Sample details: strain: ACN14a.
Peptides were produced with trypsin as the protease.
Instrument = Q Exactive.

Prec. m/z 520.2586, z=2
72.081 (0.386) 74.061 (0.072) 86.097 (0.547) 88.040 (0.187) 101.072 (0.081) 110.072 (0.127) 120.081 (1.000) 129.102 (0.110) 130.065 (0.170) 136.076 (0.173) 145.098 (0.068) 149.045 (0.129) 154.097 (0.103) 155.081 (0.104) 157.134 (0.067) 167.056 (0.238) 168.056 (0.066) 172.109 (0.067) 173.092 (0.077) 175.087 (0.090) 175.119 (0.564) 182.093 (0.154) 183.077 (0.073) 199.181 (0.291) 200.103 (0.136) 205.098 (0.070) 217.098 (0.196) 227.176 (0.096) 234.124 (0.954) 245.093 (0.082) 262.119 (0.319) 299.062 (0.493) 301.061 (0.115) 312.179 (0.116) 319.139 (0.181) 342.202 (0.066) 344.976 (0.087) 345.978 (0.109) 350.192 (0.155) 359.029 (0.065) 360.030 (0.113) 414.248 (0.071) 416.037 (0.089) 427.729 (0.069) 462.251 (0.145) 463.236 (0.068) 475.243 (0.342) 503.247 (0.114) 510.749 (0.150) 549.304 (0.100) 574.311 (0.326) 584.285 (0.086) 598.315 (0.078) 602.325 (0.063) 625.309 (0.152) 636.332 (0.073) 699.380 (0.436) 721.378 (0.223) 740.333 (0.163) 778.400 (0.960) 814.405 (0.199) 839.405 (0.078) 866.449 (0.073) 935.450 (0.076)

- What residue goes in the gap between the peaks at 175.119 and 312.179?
  The two peaks differ by 137.060; this matches histidine (H), residue mass 137.059.

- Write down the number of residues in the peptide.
  The peptide is 8 residues long.

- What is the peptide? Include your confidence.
  NFGFVYHR
Match probability: 99%

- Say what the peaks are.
  72.081 V immonium | 110.072 H immonium | 120.081 F immonium | 136.076 Y immonium | 175.119 y1 | 205.098 int(FG) | 234.124 a2 | 245.093 b2-17 | 262.119 b2 | 312.179 y2 | 319.139 b3 | 463.236 y7^2+ | 475.243 y3 | 574.311 y4 | 721.378 y5 | 778.400 y6
Probable second peptide in the scan: LLDPVEQAR, 2+, precursor 520.79. Ions: 227.176 b2 | 342.202 b3 | 602.325 y5 | 699.380 y6 | 814.405 y7